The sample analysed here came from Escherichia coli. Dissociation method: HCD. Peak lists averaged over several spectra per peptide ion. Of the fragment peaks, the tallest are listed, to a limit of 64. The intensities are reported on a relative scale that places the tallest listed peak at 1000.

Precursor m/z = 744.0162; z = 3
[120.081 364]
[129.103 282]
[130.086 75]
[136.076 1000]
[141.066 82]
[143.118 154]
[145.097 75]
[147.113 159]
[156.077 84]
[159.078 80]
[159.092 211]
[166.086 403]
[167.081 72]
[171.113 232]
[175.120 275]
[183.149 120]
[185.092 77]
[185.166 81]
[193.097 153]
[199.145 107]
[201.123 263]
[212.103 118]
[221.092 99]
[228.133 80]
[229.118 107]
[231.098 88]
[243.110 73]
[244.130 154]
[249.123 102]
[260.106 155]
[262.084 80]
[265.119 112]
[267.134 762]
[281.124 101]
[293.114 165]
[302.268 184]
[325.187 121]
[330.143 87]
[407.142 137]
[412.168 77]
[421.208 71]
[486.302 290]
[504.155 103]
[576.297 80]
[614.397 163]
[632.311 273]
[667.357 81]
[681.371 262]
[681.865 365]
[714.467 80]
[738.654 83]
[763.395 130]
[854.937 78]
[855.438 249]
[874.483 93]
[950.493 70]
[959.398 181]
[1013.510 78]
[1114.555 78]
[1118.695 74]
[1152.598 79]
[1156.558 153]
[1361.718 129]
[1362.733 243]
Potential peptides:
  AGMM(+15.99)NPSYPLN(+0.98)YMEKPLTR (0.90)
  AGM(+15.99)MNPSYPLN(+0.98)YMEKPLTR (0.05)
Molecular formula: C97H152N24O30S3; Calculated monoisotopic mass: 2229.0268 Da; Cleavages seen: 10 of 18; Source protein: Putative lipoprotein AcfD homolog (yghJ, P0CK95); Position in protein: 1017-1035; Order taken from the database: A1-M3, P6-S7, P9-L10, N11-Y12, M13-E14, P16-T18
Fragment matches (best match): 136.076 is imm. Y; 175.120 is y1; 260.106 is b3; 407.142 is b4; 486.302 is y4; 504.155 is b5-NH3; 614.397 is y5; 681.865 is y11++; 763.395 is y12++; 855.438 is y14++; 874.483 is y7; 1152.598 is y9; 1362.733 is y11